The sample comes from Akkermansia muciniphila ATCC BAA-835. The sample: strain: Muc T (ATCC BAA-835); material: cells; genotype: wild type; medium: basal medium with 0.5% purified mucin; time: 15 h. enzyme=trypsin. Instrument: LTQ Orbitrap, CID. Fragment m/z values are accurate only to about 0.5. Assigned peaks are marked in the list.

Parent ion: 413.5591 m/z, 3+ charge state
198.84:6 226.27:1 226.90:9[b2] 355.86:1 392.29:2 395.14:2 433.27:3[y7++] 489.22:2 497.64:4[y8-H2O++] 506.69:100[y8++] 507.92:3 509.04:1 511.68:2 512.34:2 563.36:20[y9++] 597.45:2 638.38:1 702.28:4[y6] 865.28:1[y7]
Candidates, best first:
* ILFYTGM(+15.99)IHK (firm)
Modified residues: oxidation on M7 | Formula: C59H91N13O14S | Precursor mass error: +2.1 ppm | Cleavages seen: 4 of 9 | Protein match: Elongation factor G (fusA, B2UMU2) | Location: 37-46